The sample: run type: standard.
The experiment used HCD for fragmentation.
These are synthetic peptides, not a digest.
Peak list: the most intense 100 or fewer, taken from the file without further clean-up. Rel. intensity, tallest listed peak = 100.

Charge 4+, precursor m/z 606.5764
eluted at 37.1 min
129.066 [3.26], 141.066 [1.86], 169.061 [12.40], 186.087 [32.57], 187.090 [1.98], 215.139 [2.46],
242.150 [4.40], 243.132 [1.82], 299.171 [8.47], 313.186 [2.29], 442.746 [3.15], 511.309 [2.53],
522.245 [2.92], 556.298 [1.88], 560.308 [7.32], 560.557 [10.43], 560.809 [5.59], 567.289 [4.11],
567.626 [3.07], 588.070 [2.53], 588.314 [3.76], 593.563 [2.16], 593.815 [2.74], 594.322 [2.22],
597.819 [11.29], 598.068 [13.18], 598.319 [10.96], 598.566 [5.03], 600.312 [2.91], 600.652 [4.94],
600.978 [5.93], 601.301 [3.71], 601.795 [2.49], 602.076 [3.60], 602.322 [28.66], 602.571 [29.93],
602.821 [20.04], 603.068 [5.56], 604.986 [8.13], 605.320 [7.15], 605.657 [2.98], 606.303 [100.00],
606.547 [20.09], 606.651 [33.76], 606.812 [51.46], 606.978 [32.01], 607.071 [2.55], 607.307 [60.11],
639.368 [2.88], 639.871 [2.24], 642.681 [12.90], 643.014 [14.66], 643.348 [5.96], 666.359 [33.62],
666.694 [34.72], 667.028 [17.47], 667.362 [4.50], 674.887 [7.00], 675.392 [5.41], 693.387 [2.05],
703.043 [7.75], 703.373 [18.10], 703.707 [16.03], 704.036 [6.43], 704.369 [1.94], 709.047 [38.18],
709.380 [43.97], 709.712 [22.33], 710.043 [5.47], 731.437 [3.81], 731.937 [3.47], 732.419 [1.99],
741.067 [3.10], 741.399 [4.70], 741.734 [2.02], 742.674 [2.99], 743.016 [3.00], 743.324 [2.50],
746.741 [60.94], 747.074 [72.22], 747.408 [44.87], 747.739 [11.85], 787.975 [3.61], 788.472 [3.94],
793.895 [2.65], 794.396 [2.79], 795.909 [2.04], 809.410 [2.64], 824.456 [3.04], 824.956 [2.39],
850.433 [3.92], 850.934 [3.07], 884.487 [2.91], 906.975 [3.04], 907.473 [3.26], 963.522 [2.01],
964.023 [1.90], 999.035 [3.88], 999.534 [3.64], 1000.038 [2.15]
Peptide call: GQLQALLLQRPQHYNQTTGTR (probable)
Mass error: -2.7 ppm
Explained peaks: [(747.074, "y19^3+ M+1"), (746.741, "y19^3+"), (747.408, "y19^3+ M+2"), (709.380, "y18^3+ M+1"), (709.047, "y18^3+"), (666.694, "y17^3+ M+1"), (666.359, "y17^3+"), (186.087, "b2"), (602.571, "precursor-NH3^4+ M+1"), (602.322, "precursor-NH3^4+"), (709.712, "y18^3+ M+2"), (602.821, "precursor-NH3^4+ M+2"), (667.028, "y17^3+ M+2"), (643.014, "y16^3+ M+1"), (642.681, "y16^3+"), (169.061, "b2-NH3"), (747.739, "y19^3+ M+3"), (560.557, "y19^4+ M+1"), (299.171, "b3"), (560.308, "y19^4+"), (643.348, "y16^3+ M+2"), (560.809, "y19^4+ M+2"), (603.068, "precursor-NH3^4+ M+3"), (710.043, "y18^3+ M+3"), (667.362, "y17^3+ M+3"), (242.150, "int(QL)"), (567.289, "y14^3+"), (850.433, "y14^2+"), (999.035, "y17^2+"), (999.534, "y17^2+ M+1"), (602.076, "precursor-H2O^4+"), (907.473, "y15^2+ M+1"), (567.626, "y14^3+ M+1"), (850.934, "y14^2+ M+1"), (906.975, "y15^2+"), (794.396, "y13^2+ M+1"), (793.895, "y13^2+"), (313.186, "int(LQA)"), (1000.038, "y17^2+ M+2"), (963.522, "y16^2+"), (187.090, "b2 M+1"), (964.023, "y16^2+ M+1")]